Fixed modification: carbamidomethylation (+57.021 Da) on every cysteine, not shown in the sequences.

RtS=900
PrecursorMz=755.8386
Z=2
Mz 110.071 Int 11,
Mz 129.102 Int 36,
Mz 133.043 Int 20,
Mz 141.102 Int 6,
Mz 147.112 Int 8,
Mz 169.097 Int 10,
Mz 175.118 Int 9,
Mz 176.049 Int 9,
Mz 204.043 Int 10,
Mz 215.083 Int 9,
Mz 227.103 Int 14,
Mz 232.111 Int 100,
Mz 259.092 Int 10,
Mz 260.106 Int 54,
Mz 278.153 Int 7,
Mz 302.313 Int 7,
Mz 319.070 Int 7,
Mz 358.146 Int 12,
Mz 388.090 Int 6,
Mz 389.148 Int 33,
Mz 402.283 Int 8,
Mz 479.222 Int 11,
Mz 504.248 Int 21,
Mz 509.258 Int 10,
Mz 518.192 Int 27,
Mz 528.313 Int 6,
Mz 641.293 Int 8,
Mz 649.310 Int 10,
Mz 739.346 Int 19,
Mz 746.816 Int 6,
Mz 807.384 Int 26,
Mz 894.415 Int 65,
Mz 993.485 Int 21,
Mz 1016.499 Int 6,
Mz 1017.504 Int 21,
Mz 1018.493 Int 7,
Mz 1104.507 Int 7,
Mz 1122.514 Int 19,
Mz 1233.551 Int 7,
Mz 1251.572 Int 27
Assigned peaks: 147.112 y1 +K | 649.310 y6 | 807.384 y8 +GT | 894.415 y9 +S | 993.485 y10 +V | 1122.514 y11 +E | 1251.572 y12 +E | 260.106 b2 +CV | 389.148 b3 +E | 518.192 b4 +E | 129.102 y1-H2O | 1104.507 y11-H2O | 1233.551 y12-H2O | 133.043 a1 | 232.111 a2 | 259.092 int(EE)
Peptide call: CVEEVSGTSNETAK (0.99)
Mods: only the fixed ones; Molecular formula: C59H99N17O27S; Explained intensity: 66%; Cleavages seen: 7 of 13; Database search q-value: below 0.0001; Residues the ladder does not order: C1-V2, G7-T8, S9-A13

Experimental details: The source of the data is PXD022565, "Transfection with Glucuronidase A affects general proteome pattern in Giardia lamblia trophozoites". Biological source: Giardia duodenalis assemblage B. Sample conditions: strain: WBC6; material: trophozoites; genotype: wild type (untransfected); medium: modified TYI-S-33. Proteolytic enzyme: trypsin. Peptides were fragmented with HCD and the spectra were recorded on Q Exactive HF.